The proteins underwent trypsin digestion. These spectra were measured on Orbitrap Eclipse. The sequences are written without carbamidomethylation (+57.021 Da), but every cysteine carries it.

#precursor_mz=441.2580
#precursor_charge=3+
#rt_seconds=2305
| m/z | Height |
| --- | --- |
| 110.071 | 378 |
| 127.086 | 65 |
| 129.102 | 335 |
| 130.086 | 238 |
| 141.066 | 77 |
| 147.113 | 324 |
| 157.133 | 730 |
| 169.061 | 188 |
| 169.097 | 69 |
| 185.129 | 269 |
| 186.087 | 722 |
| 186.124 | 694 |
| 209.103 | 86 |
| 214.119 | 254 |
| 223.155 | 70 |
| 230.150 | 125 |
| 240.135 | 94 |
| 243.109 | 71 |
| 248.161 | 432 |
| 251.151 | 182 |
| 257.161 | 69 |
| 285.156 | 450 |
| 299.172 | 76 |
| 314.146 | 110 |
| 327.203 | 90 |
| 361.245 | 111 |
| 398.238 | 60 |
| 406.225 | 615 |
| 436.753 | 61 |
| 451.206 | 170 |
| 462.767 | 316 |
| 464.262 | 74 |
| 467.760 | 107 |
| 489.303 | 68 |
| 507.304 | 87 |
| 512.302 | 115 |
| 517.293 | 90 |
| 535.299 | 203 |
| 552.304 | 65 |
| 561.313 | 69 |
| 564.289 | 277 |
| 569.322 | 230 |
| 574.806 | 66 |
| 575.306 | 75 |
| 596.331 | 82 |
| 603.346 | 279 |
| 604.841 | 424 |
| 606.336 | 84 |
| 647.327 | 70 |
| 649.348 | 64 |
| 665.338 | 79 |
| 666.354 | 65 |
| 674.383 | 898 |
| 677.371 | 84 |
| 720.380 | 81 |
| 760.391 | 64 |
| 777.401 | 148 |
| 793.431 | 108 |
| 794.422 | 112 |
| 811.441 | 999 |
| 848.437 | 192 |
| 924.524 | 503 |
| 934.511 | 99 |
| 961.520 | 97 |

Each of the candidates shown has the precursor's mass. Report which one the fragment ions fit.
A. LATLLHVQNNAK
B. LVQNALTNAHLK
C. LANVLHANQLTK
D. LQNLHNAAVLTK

C
Matched b and y ions stand at 4 for A, 2 for B, 17 for C and 7 for D.

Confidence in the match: very strong, 99%
Interpreted peaks: y7+ at 811.441 | y6+ at 674.383 | a2+ at 157.133 | internal-AN at 186.087 | internal-NV-CO at 186.124 | y7++ at 406.225 | y8+ at 924.524 | internal-ANV at 285.156 | y2+ at 248.161 | y11++ at 604.841 | H immonium at 110.071 | y1-H2O+ at 129.102 | y1+ at 147.113 | y8++ at 462.767 | y5+ at 603.346 | b2+ at 185.129 | internal-NV at 214.119 | y1-NH3+ at 130.086 | y10++ at 569.322 | internal-LH at 251.151 | internal-HANQ at 451.206 | y2-H2O+ at 230.150 | y9++ at 512.302 | y7-NH3+ at 794.422 | y3+ at 361.245 | internal-ANQ at 314.146 | y7-H2O+ at 793.431 | b9+ at 961.520 | internal-NVL at 327.203 | internal-HA at 209.103 | y11-NH3++ at 596.331 | b3+ at 299.172 | internal-NVLH at 464.262 | internal-NQ at 243.109 | internal-LH-CO at 223.155 | y4+ at 489.303 | b4+ at 398.238